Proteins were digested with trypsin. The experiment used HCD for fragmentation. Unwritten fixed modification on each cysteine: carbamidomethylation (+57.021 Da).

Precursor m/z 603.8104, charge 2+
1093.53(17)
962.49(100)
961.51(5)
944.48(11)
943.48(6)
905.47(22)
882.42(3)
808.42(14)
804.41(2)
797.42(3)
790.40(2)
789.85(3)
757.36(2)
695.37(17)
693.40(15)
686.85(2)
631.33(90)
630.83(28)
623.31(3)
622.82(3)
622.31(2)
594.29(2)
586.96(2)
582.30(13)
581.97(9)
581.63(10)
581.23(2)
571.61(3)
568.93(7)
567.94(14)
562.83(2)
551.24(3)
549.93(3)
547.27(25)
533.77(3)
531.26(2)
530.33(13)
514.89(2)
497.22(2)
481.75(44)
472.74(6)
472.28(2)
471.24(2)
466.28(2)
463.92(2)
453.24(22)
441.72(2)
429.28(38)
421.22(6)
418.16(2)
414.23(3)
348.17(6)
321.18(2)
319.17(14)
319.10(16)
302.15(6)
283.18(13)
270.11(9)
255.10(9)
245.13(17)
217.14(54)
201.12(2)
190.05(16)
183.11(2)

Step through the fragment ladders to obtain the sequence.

Precursor (2+) at m/z 603.8104: neutral mass 1205.606 Da.

y series, C-terminal residue first, counted from water plus a proton (19.018):
y ion 429.28: +410.26 = a stretch of undetermined residues
y ion 530.33: +101.05 = T
y ion 693.40: +163.07 = Y
y ion 808.42: +115.02 = perhaps D
y ion 905.47: +97.05 = P
y ion 962.49: +57.02 = G
y ion 1093.53: +131.04 = M
Gap between the last y ion and the whole peptide (MH+): 113.08 = L/I

b series, reading in from the N-terminus, initial value a proton (1.007):
b2 245.13: +244.12 = a gap consistent with F + P, or L/I + M
b3 302.15: +57.02 = G

Sequence with mass gaps: LMGP<gap 115.02>YT<gap 410.26>. L stands for leucine or isoleucine, which have the same mass.

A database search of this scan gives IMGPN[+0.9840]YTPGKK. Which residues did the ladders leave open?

Gap 115.02 -> N[+0.9840] (115.027)
Gap 410.26 -> PGKK (410.264)
Total: 1205.611 Da calculated, 1205.606 Da from the precursor.

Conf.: very likely, 90%
Ions assigned:
429.28	y4
530.33	y5
693.40	y6
808.42	y7
905.47	y8
453.24	y8^2+
962.49	y9
481.75	y9^2+
1093.53	y10
547.27	y10^2+
245.13	b2
302.15	b3
790.40	y7-18
944.48	y9-18
472.74	y9-18^2+
217.14	a2
270.11	internal GPN[+0.9840]
283.18	internal PGK